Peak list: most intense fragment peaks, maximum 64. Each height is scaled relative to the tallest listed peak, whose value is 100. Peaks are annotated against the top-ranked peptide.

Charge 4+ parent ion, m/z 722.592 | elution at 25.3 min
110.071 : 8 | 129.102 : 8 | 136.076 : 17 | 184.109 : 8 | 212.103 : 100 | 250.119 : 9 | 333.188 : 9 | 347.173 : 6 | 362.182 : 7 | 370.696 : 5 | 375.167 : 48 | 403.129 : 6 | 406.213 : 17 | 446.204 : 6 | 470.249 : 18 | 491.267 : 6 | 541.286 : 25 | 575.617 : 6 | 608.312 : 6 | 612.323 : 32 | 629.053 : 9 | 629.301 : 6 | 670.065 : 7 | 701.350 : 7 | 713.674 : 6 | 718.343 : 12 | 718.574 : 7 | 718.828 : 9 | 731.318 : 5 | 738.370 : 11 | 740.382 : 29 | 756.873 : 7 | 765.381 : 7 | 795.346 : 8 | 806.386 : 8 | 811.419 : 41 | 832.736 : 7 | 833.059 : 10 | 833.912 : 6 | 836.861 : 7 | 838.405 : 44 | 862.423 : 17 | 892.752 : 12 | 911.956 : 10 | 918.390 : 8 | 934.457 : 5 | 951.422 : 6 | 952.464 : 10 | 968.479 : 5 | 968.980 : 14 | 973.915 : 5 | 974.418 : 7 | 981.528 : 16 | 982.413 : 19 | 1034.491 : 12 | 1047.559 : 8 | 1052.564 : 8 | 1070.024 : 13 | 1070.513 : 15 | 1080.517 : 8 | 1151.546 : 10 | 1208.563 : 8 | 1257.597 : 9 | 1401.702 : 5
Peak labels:
- 333.188: y3
- 470.249: y4
- 541.286: y5
- 612.323: y6
- 740.382: y7
- 370.696: y7²⁺
- 811.419: y8
- 406.213: y8²⁺
- 981.528: y10
- 491.267: y10²⁺
- 1052.564: y11
- 608.312: y12²⁺
- 1401.702: y14
- 701.350: y14²⁺
- 765.381: y15²⁺
- 833.912: y16²⁺
- 862.423: y17²⁺
- 911.956: y18²⁺
- 968.980: y19²⁺
- 1034.491: y20²⁺
- 1070.024: y21²⁺
- 713.674: y21³⁺
- 1151.546: y22²⁺
- 1208.563: y23²⁺
- 838.405: y24³⁺
- 629.053: y24⁴⁺
- 892.752: y25³⁺
- 212.103: b2
- 375.167: b3
- 951.422: b8
- 836.861: b15²⁺
- 918.390: b16²⁺
- 982.413: b18²⁺
- 362.182: y7-NH3²⁺
- 756.873: y15-NH3²⁺
- 731.318: b6-H2O
- 973.915: b18-NH3²⁺
- 184.109: a2
- 347.173: a3
- 718.343: precursor-NH3⁴⁺
- 446.204: internal PNYA
- 110.071: imm(H)
- 136.076: imm(Y)
- 629.301: y24⁴⁺ M+1
- 974.418: b18-NH3²⁺ M+1
Proposed peptides:
* PNYPNYAMNVGHQGEYAGIAQAAHSAR (confidence 0.99)
Modifications: none
Molecular formula: C125H183N39O39S
Bonds covered: 22 of 26
From protein: Methyl-coenzyme M reductase subunit alpha (mcrA, Q6LWZ5)
Species: Methanococcus maripaludis
Neutral mass: 2886.339 Da
Specificity: one end was not made by the enzyme
Stretches of unproven order: P1-N2, G14-E15, S25-R27

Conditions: Species listed for the study: Nitratidesulfovibrio vulgaris str. Hildenborough and Methanococcus maripaludis S2. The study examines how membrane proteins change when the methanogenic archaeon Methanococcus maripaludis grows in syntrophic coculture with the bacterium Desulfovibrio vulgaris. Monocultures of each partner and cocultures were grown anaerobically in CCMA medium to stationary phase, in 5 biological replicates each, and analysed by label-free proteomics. Sample details: treatment: monoculture; material: whole cells; medium: CCMA medium, anaerobic, 37 °C; time: stationary phase. Proteolysis: trypsin. Precursors were fragmented using HCD; instrument: Orbitrap Exploris 480.